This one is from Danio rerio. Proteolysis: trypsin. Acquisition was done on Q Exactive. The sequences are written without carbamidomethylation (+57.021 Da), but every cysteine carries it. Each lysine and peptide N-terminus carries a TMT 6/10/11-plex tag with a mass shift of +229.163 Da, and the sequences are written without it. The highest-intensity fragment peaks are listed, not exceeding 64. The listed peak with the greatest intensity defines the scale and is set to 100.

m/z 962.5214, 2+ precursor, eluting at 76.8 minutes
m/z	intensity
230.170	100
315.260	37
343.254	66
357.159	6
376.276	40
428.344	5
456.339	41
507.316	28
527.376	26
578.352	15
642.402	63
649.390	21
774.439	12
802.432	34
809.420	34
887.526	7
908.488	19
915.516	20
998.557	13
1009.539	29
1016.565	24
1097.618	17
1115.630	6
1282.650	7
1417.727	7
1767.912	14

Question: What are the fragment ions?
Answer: 230.17 (intact tag) | 315.26 (a1) | 343.25 (b1) | 376.28 (y1) | 428.34 (a2) | 456.34 (b2) | 507.32 (y2) | 527.38 (b3) | 578.35 (y3) | 642.40 (b4) | 649.39 (y4) | 774.44 (a5) | 802.43 (b5) | 809.42 (y5) | 887.53 (a6) | 908.49 (y6) | 915.52 (b6) | 998.56 (b7-18) | 1009.54 (y7) | 1016.57 (b7) | 1097.62 (b8-18) | 1115.63 (b8) | 1282.65 (y9) | 1417.73 (b11)

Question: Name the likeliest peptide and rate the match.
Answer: LLADCITVCAAMK - firm

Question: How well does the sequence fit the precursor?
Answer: Compared with the calculated m/z (962.5271), the error amounts to -6.0 ppm.